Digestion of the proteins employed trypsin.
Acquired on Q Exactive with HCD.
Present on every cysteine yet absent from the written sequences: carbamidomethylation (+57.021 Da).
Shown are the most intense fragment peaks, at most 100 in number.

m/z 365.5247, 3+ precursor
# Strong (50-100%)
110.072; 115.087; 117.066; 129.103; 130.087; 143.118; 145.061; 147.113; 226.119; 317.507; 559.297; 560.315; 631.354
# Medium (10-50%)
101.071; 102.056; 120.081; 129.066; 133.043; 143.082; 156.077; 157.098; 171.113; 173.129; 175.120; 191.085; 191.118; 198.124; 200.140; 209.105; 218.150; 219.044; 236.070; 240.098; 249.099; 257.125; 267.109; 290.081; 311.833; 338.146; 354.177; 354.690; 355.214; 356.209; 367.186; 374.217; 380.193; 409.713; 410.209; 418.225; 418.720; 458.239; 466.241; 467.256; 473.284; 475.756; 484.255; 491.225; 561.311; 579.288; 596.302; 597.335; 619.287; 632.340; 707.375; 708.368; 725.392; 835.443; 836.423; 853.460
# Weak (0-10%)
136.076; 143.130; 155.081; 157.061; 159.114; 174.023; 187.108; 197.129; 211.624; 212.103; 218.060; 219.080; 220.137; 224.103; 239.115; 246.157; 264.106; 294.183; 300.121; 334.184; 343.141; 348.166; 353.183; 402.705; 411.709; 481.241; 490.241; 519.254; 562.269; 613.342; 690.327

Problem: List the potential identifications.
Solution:
* GSPQQIEHAK [near certain]

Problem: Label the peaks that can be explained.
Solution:
ion	m/z
y1	147.11
y2	218.15
y3	355.21
y4	484.26
y5	597.34
y6	725.39
y7	853.46
y8^2	475.76
y8^3	317.51
b2	145.06
y1-H2O	129.10
y1-NH3	130.09
y2-H2O	200.14
y4-H2O	466.24
y6-H2O	707.38
y6-NH3	708.37
y6-NH3^2	354.69
y7-H2O	835.44
y7-NH3	836.42
y7-H2O^2	418.23
y7-NH3^2	418.72
b3-H2O	224.10
a2	117.07
internal-EHA	338.15
internal-PQQ	354.18
internal-IEH	380.19
internal-PQQIE	596.30
immonium Q	101.07
immonium E	102.06
immonium H	110.07